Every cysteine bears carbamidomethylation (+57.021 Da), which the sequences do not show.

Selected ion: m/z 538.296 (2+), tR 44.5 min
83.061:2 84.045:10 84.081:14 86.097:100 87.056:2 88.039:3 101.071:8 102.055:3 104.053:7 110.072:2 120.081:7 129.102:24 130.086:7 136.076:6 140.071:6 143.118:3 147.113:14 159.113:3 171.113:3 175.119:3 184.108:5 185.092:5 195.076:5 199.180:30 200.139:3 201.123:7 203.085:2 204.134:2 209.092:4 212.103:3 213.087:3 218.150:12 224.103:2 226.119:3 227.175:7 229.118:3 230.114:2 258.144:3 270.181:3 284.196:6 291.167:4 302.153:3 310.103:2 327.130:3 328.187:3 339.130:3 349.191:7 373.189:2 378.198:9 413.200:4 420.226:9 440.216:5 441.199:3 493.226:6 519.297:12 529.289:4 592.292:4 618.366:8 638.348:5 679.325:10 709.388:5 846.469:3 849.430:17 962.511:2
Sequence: QTDLVVAMAK
Conf.: 99%
Chemical formula: C46H82N12O15S
Share of listed intensity explained: 65%
Cleavages seen: 7 of 9
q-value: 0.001
Order not fixed by the main ion series: Q1-T2, D3-L4
Peak assignments: y1 147.113, y2 218.150, y3 349.191, y4 420.226, y5 519.297, y6 618.366, y8 846.469, b2 230.114, y1-H2O 129.102, y1-NH3 130.086, y2-H2O 200.139, y2-NH3 201.123, b2-H2O 212.103, b2-NH3 213.087, b3-H2O 327.130, b4-H2O 440.216, b4-NH3 441.199, b6-H2O 638.348, b7-H2O 709.388, a1 101.071, p-H2O²⁺ 529.289, VA-CO internal 143.118, VA internal 171.113, AM internal 203.085, DL internal 229.118, VVA internal 270.181, VAM internal 302.153, DLV internal 328.187, VAMA internal 373.189, imm. Q-NH3 84.045, imm. K-NH3 84.081, imm. L/I 86.097, imm. D 88.039, imm. M 104.053

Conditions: Digest: trypsin. MS instrument: Q Exactive | fragmentation: HCD.